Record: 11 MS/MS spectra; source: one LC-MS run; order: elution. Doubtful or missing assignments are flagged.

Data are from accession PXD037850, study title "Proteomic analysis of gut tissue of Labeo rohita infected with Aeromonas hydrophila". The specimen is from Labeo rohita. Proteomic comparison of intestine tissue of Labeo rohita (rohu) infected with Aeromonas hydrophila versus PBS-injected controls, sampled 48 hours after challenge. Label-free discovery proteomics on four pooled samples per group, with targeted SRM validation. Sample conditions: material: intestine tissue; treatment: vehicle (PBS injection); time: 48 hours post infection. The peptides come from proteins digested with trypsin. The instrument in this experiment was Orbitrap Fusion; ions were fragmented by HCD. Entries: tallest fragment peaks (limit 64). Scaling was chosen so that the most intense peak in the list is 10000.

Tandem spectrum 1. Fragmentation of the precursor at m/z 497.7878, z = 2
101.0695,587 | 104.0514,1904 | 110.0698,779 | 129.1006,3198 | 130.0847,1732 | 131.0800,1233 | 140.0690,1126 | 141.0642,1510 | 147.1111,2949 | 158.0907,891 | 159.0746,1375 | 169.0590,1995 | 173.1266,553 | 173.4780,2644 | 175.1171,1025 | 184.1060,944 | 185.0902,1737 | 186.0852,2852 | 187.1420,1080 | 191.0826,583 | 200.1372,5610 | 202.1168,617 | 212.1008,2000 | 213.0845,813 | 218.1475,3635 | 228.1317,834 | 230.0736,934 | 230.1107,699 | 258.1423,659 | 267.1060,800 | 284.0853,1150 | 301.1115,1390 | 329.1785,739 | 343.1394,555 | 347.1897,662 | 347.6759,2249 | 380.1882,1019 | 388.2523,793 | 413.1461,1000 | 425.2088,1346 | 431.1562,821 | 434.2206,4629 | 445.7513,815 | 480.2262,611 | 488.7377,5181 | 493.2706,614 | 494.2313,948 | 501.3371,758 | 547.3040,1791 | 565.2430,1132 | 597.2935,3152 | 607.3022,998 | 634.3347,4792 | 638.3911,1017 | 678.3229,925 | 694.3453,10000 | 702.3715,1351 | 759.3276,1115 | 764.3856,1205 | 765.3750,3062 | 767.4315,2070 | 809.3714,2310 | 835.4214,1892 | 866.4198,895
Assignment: NIEHIIQK
Match confidence: 99%
Could also be: none
Interpreted peaks: {"147.11": "y1", "388.25": "y3", "501.34": "y4", "638.39": "y5", "767.43": "y6", "228.13": "b2", "494.23": "b4", "129.10": "y1-H2O", "130.08": "y1-NH3", "258.14": "y2-NH3", "200.14": "a2", "329.18": "a3", "101.07": "Q immonium", "110.07": "H immonium"}
Likely co-fragmented peptide: QTMSISEAK, charge 2, m/z 497.75; its peaks: y2 218.15, b2 230.11, y3 347.19, y4 434.22, y5 547.30, y6 634.33, y7 765.38, y8 866.42

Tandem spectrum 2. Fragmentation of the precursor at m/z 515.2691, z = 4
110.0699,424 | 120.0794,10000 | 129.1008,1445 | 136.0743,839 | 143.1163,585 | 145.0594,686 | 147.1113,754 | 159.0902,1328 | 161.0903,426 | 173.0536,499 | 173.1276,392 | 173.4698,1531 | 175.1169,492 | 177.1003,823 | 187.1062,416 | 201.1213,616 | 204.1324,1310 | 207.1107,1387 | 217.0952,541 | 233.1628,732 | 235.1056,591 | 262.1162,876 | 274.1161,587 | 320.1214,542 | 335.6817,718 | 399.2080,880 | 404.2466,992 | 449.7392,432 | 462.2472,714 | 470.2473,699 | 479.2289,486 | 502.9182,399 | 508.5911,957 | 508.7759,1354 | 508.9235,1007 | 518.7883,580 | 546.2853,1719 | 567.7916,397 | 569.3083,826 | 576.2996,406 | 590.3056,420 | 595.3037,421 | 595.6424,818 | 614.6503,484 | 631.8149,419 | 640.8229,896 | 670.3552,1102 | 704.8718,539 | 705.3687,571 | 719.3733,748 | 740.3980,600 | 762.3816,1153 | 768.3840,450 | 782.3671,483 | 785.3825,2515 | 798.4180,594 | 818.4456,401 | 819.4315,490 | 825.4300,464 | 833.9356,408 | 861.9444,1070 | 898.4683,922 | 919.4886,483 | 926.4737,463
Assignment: FSTGASRPGIWIDTGIHSR
Match confidence: 90%
Could also be: none
Interpreted peaks: {"175.12": "y1", "399.21": "y3", "569.31": "y5", "670.36": "y6", "335.68": "y6^2", "785.38": "y7", "898.47": "y8", "449.74": "y8^2", "861.94": "y16^2", "235.11": "b2", "590.31": "y10-H2O^2", "217.10": "b2-H2O", "207.11": "a2", "110.07": "H immonium", "120.08": "F immonium", "159.09": "W immonium"}

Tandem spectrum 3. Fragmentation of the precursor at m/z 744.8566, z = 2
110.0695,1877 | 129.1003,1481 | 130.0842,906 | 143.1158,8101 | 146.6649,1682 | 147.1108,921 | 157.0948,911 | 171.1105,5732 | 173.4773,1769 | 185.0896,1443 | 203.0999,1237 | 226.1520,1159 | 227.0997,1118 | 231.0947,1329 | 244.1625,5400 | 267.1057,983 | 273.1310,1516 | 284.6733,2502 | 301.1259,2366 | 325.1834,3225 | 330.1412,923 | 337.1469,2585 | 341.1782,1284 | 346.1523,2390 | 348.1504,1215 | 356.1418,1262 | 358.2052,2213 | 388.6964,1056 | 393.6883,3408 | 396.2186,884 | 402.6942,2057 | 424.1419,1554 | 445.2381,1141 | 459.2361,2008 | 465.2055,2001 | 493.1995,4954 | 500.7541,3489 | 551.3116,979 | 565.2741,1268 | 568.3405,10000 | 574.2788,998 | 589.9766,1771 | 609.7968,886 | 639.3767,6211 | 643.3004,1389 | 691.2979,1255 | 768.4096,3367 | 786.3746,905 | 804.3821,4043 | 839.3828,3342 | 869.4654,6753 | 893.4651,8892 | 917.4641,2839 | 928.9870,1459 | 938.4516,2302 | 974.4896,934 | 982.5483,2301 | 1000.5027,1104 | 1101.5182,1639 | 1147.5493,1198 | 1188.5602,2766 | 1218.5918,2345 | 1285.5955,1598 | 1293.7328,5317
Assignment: HYGPGWLSMANAGK
Match confidence: 50%
Could also be: none
Interpreted peaks: {"147.11": "y1", "1188.56": "y12", "301.13": "b2", "1285.60": "b12", "643.30": "b12^2", "129.10": "y1-H2O", "130.08": "y1-NH3", "273.13": "a2", "110.07": "H immonium"}

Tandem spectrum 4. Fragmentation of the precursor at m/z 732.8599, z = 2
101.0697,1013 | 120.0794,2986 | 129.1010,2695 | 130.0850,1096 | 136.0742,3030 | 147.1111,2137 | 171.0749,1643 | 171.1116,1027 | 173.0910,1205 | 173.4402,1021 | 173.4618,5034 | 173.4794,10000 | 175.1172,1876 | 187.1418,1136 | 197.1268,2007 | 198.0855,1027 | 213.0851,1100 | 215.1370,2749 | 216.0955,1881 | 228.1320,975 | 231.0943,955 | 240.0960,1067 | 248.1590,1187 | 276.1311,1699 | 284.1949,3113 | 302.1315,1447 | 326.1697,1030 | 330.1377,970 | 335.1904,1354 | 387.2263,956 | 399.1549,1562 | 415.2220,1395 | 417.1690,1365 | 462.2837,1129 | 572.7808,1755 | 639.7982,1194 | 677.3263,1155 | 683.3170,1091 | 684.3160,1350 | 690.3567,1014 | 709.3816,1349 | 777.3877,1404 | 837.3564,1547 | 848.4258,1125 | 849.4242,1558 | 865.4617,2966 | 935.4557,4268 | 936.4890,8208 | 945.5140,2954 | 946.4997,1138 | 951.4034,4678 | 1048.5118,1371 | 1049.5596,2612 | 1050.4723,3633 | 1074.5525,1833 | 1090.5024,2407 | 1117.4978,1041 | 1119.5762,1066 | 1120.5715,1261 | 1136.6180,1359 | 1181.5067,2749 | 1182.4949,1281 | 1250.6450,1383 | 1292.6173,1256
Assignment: GLIMVNC(+57.02)TQC(+57.02)LR
Match confidence: 90%
Could also be: none
Interpreted peaks: {"175.12": "y1", "677.33": "y5", "837.36": "y6", "951.40": "y7", "1050.47": "y8", "1181.51": "y9", "171.11": "b2", "284.19": "b3", "101.07": "Q immonium"}

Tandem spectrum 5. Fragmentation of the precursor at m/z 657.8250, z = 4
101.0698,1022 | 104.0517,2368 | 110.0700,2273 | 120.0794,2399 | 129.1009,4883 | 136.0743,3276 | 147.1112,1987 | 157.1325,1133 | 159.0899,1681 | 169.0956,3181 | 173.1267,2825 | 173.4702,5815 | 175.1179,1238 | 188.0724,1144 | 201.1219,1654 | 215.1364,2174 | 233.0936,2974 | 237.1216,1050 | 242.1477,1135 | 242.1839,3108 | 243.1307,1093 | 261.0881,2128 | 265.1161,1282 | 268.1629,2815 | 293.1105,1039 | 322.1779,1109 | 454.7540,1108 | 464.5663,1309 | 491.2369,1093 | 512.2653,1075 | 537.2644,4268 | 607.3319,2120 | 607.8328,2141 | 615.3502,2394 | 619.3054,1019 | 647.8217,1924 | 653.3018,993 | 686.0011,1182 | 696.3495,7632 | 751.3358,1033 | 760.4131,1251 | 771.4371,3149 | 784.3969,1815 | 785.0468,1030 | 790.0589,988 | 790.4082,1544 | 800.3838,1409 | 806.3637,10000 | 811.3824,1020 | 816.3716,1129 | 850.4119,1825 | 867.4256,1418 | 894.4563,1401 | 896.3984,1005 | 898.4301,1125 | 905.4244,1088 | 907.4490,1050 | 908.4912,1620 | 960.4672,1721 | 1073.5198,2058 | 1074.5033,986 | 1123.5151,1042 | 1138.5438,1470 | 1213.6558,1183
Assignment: MEQALHWINNPGVDDHGVGQAAIR
Match confidence: 99%
Could also be: none
Interpreted peaks: {"175.12": "y1", "615.35": "y6", "771.44": "y8", "908.49": "y9", "454.75": "y9^2", "512.27": "y10^2", "1138.54": "y11", "619.31": "y12^2", "647.82": "y13^2", "696.35": "y14^2", "464.57": "y14^3", "686.00": "y19^3", "790.06": "y22^3", "261.09": "b2", "896.40": "b7", "1123.52": "b9", "233.09": "a2", "101.07": "Q immonium", "104.05": "M immonium", "110.07": "H immonium", "159.09": "W immonium"}

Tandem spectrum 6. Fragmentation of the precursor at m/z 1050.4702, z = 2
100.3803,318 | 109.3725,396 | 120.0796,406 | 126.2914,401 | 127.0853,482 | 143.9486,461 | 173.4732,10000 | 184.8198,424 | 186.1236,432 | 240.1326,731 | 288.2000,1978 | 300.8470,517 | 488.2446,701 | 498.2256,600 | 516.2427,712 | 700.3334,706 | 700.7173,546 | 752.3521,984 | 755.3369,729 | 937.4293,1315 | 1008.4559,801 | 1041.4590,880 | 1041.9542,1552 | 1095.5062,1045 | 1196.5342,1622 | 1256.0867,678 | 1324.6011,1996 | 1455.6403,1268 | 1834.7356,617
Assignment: (-17.03)-QKFEEMQTSAGQYGEDLR
Match confidence: 99%
Could also be: none
Interpreted peaks: {"288.20": "y2", "752.35": "y6", "937.43": "y8", "1008.46": "y9", "1095.51": "y10", "1196.53": "y11", "1324.60": "y12", "1455.64": "y13", "240.13": "b2", "516.24": "b4", "498.23": "b4-H2O", "488.24": "a4", "1041.46": "precursor-H2O^2", "1041.95": "precursor-NH3^2", "120.08": "F immonium"}

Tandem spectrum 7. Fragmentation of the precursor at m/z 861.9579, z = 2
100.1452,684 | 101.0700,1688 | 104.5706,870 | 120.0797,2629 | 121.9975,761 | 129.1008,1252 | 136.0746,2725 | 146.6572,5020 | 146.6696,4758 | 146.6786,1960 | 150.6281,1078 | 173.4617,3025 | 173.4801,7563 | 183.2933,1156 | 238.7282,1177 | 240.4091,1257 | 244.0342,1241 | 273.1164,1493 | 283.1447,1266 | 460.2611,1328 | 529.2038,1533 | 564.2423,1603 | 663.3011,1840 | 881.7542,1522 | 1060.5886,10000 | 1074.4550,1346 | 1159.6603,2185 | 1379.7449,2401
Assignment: SGQAGYVPYNILDVVK
Match confidence: 90%
Could also be: none
Interpreted peaks: {"1060.59": "y9", "1159.66": "y10", "1379.74": "y12", "273.12": "b3", "564.24": "b6", "663.30": "b7", "129.10": "y1-H2O", "101.07": "Q immonium", "136.07": "Y immonium"}

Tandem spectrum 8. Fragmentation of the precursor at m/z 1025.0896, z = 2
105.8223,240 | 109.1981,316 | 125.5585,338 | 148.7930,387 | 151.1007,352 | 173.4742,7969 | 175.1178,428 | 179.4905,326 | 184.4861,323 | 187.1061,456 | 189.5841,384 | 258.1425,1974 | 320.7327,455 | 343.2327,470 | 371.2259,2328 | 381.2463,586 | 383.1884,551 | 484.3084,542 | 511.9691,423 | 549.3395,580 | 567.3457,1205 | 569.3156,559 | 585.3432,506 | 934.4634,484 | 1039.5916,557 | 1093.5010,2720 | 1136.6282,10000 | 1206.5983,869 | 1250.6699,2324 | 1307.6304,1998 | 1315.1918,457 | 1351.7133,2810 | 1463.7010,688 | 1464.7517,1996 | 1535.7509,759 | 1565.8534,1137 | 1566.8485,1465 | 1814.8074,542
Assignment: SVALITLTNPPVNALSSPVR
Match confidence: 90%
Could also be: none
Interpreted peaks: {"175.12": "y1", "1039.59": "y10", "1136.63": "y11", "1250.67": "y12", "1351.71": "y13", "1565.85": "y15", "187.11": "b2", "258.14": "b3", "371.23": "b4", "484.31": "b5", "567.35": "b6-H2O", "343.23": "a4", "1566.85": "y15+i"}

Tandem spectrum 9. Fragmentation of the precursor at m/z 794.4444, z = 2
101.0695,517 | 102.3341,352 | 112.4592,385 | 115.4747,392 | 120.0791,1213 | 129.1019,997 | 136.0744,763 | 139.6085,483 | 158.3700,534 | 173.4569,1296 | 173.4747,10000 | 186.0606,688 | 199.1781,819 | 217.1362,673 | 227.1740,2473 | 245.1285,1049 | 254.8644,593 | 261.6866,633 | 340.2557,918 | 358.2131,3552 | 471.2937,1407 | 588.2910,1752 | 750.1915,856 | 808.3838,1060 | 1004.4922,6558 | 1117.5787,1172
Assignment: LLMLLPVGYPASDAK
Match confidence: 90%
Could also be: none
Interpreted peaks: {"588.29": "y6", "808.38": "y8", "1004.49": "y10", "1117.58": "y11", "227.17": "b2", "358.21": "b3", "471.29": "b4", "129.10": "y1-H2O", "199.18": "a2", "217.14": "int. LM-CO", "245.13": "int. LM", "136.07": "Y immonium"}

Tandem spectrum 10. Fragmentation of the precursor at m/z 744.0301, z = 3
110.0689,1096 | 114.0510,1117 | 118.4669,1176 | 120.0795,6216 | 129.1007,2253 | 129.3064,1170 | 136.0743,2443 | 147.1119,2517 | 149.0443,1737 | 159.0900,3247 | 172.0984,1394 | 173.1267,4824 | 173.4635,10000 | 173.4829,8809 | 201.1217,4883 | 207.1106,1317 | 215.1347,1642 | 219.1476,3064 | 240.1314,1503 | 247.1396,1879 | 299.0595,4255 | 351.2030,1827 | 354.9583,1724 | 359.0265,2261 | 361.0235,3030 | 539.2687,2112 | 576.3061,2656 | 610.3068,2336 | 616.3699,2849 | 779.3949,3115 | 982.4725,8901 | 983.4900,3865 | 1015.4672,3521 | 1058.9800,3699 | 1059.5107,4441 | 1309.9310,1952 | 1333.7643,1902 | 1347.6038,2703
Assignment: LSGDWNPLHIDPGFAAMGGFK
Match confidence: 90%
Could also be: none
Interpreted peaks: {"147.11": "y1", "351.20": "y3", "539.27": "y5", "610.31": "y6", "982.47": "y10", "779.39": "y15^2", "1015.47": "y19^2", "1058.98": "y20^2", "201.12": "b2", "129.10": "y1-H2O", "240.13": "b3-H2O", "173.13": "a2", "110.07": "H immonium", "120.08": "F immonium", "159.09": "W immonium"}

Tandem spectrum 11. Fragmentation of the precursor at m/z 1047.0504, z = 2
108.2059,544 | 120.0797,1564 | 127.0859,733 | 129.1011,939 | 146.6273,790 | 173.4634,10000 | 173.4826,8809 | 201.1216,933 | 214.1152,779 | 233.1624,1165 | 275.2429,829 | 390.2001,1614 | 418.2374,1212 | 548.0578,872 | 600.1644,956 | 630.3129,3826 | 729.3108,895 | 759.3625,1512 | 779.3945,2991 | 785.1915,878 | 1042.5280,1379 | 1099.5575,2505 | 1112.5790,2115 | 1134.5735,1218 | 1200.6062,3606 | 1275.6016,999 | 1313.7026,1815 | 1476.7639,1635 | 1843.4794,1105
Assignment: FLEVQYLTGGLIEPDVSGR
Match confidence: 90%
Could also be: none
Interpreted peaks: {"418.24": "y4", "630.31": "y6", "759.36": "y7", "1042.53": "y10", "1099.56": "y11", "1200.61": "y12", "1313.70": "y13", "1476.76": "y14", "390.20": "b3", "233.16": "a2", "120.08": "F immonium"}